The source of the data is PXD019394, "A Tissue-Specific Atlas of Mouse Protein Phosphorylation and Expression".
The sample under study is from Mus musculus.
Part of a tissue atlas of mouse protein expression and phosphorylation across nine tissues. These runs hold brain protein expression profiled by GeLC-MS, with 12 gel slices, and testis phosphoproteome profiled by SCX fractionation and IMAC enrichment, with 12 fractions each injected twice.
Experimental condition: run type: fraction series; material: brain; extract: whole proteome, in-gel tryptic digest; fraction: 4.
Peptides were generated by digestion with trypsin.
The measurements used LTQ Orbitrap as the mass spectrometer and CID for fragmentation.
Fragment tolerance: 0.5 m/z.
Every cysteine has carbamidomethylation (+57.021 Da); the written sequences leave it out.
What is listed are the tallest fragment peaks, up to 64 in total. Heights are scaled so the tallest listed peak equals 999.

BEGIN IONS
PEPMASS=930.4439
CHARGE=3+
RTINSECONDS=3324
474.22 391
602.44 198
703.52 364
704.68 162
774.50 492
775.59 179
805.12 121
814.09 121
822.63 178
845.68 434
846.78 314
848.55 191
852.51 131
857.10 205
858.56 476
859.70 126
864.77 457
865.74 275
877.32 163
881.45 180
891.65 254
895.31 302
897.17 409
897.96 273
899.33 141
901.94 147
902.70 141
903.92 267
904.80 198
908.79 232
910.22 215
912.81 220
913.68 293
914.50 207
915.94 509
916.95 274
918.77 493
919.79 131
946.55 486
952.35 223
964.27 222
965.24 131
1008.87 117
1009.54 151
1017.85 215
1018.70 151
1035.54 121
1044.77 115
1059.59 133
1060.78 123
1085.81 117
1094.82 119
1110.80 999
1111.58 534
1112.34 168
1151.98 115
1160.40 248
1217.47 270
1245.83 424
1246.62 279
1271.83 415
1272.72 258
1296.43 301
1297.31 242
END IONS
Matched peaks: 1110.80 y19^2; 774.50 y7; 946.55 y9; 864.77 y23^3; 845.68 y8; 1245.83 y22^2; 1271.83 b23^2; 897.17 y24^3; 474.22 y4; 703.52 y6; 1296.43 y23^2; 913.68 b16-H2O^2; 1217.47 y21^2; 1160.40 y20^2; 952.35 y17^2; 1017.85 y18^2; 857.10 b15-H2O^2; 602.44 y5; 775.59 y7 M+1; 822.63 b14^2; 704.68 y6 M+1; 1059.59 y10; 1094.82 b20^2
Putative IDs:
  TPTGNVWMTHEEMESLTAATKPETK (99%)
Elemental formula: C119H189N31O42S2
Precursor mass error: +1.8 ppm
Explained intensity: 46%
Backbone bonds with an ion: 17 of 24
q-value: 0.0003
Protein: Liprin-alpha-3 (Ppfia3, P60469)
Location: 915-939
Neutral mass: 2788.310 Da
Residues whose order the peaks leave open: T9-E14, P22-E23, T24-K25